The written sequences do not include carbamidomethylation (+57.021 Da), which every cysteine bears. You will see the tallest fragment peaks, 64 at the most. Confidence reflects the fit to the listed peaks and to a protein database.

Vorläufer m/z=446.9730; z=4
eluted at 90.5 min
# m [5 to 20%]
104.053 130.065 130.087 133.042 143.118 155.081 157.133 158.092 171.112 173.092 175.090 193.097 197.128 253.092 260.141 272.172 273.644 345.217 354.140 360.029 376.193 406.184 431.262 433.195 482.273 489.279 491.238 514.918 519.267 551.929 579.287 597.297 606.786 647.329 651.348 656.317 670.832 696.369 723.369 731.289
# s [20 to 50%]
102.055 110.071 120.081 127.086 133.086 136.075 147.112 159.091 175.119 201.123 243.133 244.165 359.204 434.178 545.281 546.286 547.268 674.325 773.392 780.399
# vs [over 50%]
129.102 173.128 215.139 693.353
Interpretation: LEAMKLNECVDHTPK
Match probability: 99%
Elemental formula: C75H125N21O25S2
Monoisotopic mass: 1783.8597 Da
Share of listed intensity explained: 36%
Cleavages seen: 10 of 14
Protein match: Glutathione S-transferase omega-1 (GSTO1, P78417)
Measured neutral mass: 1783.863 Da
Peak assignments: 147.11 is y1; 244.17 is y2; 345.22 is y3; 482.27 is y4; 597.30 is y5; 696.37 is y6; 606.79 is y10^2+; 670.83 is y11^2+; 491.24 is y12^3+; 514.92 is y13^3+; 243.13 is b2; 129.10 is y1-H2O; 130.09 is y1-NH3; 579.29 is y5-H2O; 215.14 is a2; 354.14 is int. DHT; 102.06 is imm(E); 104.05 is imm(M); 110.07 is imm(H); 133.04 is imm(C(cam))

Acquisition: Organism of origin: Homo sapiens. Conditions of this sample: material: cell line; strain: OVCA433. For digestion, trypsin was used. MS/MS fragmentation: HCD.